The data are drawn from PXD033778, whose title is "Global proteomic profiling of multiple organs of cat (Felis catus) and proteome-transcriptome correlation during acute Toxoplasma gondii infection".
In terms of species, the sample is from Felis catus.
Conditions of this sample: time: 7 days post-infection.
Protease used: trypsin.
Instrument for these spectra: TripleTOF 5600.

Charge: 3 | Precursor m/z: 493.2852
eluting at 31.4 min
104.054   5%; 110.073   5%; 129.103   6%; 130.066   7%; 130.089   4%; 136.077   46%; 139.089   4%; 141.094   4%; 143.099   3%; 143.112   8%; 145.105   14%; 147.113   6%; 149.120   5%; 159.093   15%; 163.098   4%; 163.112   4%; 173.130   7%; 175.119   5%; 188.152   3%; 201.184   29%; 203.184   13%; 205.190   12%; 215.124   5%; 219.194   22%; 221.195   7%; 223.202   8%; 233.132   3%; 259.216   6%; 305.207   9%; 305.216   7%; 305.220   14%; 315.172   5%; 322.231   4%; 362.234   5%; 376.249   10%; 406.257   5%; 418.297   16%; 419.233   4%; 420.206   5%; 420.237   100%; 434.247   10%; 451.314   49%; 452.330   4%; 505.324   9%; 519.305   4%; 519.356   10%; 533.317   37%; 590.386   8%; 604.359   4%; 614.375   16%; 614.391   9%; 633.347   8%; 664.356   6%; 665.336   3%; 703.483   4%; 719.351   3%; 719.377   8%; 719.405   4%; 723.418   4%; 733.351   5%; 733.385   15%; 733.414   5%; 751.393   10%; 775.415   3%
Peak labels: 451.314 = y1 | 614.375 = y2 | 420.237 = b1 | 533.317 = b2 | 664.356 = b3 | 751.393 = b4 | 733.385 = b4-H2O | 505.324 = a2 | 104.054 = M immonium | 136.077 = Y immonium | 305.207 = whole tag
Ranked matches:
- [iTRAQ8plex]-DIMSIYK[iTRAQ8plex] [0.99]
Modified residues: an iTRAQ 8-plex tag on the N-terminus and an iTRAQ 8-plex tag on K7
Calculated mass: 1476.8472 Da
Mass error: -9.0 ppm
Matched intensity: 45%
Bonds covered: 6 of 6
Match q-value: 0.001
Source protein: Ubiquitin-conjugating enzyme E2 Z (UBE2Z, A0ABI7ZNZ7)
Species: Felis catus
Neutral mass: 1476.834 Da
Residues the ladder does not order: none